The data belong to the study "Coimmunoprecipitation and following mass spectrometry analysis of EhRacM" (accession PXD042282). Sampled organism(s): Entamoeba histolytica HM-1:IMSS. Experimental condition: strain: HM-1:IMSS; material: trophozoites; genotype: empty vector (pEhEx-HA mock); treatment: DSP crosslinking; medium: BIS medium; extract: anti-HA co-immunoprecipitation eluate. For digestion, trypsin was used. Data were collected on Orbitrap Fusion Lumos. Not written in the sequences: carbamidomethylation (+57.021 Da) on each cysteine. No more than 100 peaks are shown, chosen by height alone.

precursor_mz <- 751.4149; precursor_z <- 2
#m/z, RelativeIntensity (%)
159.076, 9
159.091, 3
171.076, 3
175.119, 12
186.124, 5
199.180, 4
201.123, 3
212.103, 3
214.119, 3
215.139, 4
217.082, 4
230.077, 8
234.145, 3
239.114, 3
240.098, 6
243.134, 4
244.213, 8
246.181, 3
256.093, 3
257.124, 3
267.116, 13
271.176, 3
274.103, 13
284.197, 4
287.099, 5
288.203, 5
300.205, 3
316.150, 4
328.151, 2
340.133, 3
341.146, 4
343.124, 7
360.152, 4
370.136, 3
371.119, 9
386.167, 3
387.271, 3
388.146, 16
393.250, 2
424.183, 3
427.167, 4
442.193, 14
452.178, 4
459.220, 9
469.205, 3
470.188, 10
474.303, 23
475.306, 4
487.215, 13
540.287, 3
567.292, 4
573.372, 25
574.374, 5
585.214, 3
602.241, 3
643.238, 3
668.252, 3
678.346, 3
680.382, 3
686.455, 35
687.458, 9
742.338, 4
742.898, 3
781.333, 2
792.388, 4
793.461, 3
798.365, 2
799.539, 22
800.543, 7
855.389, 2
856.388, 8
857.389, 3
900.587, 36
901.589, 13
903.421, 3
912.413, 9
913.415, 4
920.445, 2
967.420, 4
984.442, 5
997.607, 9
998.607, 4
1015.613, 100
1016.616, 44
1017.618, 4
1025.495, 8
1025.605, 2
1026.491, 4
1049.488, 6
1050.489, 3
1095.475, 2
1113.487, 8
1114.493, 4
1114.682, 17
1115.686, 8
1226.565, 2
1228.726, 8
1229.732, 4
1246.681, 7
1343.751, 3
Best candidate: TGDNVDTLLVSVIR (99%)
Chemical formula: C64H112N18O23 | Theoretical neutral mass: 1500.8148 Da | Mass error: +0.3 ppm | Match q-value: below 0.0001 | Protein: Rab family GTPase (EHI_128110, A0A8U0WQ17) | Observed mass: 1500.815 Da | Residues whose order the peaks leave open: T1-G2
Annotated peaks: b2 at 159.076; y1 at 175.119; int. NV-CO at 186.124; int. NV at 214.119; int. TL at 215.139; int. DT at 217.082; int. DN at 230.077; b3-H2O at 256.093; y2-NH3 at 271.176; b3 at 274.103; int. GDN at 287.099; y2 at 288.203; int. VDT at 316.150; a4 at 360.152; b4-H2O at 370.136; b4-NH3 at 371.119; int. GDNV at 386.167; y3 at 387.271; b4 at 388.146; a5 at 459.220; b5-H2O at 469.205; b5-NH3 at 470.188; y4 at 474.303; y4 M+1 at 475.306; b5 at 487.215; y5 at 573.372; y5 M+1 at 574.374; b6-NH3 at 585.214; b6 at 602.241; y6 at 686.455; y6 M+1 at 687.458; precursor-NH3++ at 742.898; b8-H2O at 798.365; y7 at 799.539; y7 M+1 at 800.543; y8 at 900.587; y8 M+1 at 901.589; y9-H2O at 997.607; y9-H2O M+1 at 998.607; y9 at 1015.613; y9 M+1 at 1016.616; y9 M+2 at 1017.618; y10 at 1114.682; y10 M+1 at 1115.686; y11 at 1228.726; y11 M+1 at 1229.732; y12 at 1343.751